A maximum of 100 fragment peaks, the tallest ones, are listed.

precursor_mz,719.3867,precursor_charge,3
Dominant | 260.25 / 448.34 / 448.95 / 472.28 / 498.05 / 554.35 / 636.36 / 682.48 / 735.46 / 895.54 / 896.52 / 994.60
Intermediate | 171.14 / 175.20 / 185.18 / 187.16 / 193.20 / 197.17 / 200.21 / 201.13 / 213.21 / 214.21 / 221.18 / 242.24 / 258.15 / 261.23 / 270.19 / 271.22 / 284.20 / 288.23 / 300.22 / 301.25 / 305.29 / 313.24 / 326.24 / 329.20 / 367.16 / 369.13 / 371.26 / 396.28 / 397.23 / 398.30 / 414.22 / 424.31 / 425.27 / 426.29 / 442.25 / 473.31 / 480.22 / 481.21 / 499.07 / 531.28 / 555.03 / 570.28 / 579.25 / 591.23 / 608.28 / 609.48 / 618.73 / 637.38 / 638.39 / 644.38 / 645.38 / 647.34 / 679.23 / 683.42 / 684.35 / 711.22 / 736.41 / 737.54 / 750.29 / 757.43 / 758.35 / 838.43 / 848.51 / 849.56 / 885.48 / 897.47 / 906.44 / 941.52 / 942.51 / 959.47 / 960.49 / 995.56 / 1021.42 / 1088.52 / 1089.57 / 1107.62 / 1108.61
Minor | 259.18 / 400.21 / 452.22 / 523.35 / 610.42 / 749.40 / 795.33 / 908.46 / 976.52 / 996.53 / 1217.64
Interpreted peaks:
171.14 → b2
242.24 → y2-H2O
260.25 → y2
300.22 → b3
371.26 → b4
414.22 → a5
442.25 → b5
448.34 → y8^2
472.28 → y4
473.31 → y4 13C
498.05 → y9^2
554.35 → y10^2
570.28 → b6
682.48 → y6
838.43 → y7
895.54 → y8
896.52 → y8 13C
976.52 → y9-H2O
994.60 → y9
995.56 → y9 13C
1107.62 → y10
1108.61 → y10 13C
Suggested sequence: LGEAAQLSC[+47.9847]QIVGRPLPDIK
Estimated confidence: fairly high, 85%
Molecular formula: C92H158N26O31S; Calculated monoisotopic mass: 2155.1307 Da; Precursor mass error: +3.5 ppm; Matched intensity: 41%; Bonds covered: 12 of 19; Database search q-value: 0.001; Neutral mass: 2155.138 Da

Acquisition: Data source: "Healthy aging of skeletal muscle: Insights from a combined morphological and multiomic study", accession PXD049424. Sample organism: Homo sapiens. Proteins were digested with trypsin. MS instrument: Orbitrap Fusion Lumos | fragmentation: HCD. The fragment scans are low resolution (about ±0.5 m/z).